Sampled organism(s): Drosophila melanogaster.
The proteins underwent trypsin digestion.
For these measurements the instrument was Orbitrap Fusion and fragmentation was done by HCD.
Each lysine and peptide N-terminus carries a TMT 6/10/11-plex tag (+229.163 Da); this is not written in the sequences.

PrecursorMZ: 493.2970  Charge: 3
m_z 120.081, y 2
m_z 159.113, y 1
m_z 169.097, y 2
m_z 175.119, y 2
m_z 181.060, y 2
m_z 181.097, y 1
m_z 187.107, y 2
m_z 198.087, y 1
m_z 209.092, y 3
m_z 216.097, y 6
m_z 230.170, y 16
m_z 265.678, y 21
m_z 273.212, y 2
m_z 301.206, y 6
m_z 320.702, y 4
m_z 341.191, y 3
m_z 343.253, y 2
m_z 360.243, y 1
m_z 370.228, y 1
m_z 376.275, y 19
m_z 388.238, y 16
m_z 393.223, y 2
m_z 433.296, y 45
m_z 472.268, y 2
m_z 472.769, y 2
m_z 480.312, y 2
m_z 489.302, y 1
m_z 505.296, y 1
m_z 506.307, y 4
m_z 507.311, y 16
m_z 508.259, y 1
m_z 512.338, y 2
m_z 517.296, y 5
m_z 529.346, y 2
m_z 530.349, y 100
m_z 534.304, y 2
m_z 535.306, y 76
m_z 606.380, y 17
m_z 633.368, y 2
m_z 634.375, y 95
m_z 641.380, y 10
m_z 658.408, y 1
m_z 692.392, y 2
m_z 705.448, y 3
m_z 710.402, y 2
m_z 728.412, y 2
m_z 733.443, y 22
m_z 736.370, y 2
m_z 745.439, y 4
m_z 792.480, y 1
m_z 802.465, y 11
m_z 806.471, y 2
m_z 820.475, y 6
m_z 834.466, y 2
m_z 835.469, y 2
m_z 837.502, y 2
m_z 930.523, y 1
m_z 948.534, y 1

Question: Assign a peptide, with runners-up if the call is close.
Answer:
  ASFVVSQPGK	99%

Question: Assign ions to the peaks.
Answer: 530.349 (y3), 634.375 (b4), 535.306 (b3), 433.296 (y2), 733.443 (b5), 265.678 (y3^2), 376.275 (y1), 606.380 (a4), 507.311 (a3), 388.238 (b2), 230.170 (intact tag), 802.465 (b6-18), 641.380 (y4-17), 216.097 (SQ internal), 301.206 (b1), 820.475 (b6), 517.296 (b3-18), 745.439 (y5), 705.448 (a5), 728.412 (y5-17), 187.107 (VS internal), 169.097 (VS-18 internal), 273.212 (a1), 120.081 (immonium F), 512.338 (y3-18), 360.243 (a2), 948.534 (b7), 198.087 (SQ-18 internal), 658.408 (y4), 930.523 (b7-18), 792.480 (a6), 370.228 (b2-18), 159.113 (VS-28 internal)

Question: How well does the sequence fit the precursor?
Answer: Taking 493.2975 as the calculated m/z, the error equals -1.0 ppm.

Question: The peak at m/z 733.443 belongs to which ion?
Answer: m/z: 733.443 | Ion: b5 | Description: the first 5 residues (ASFVV), charge 1+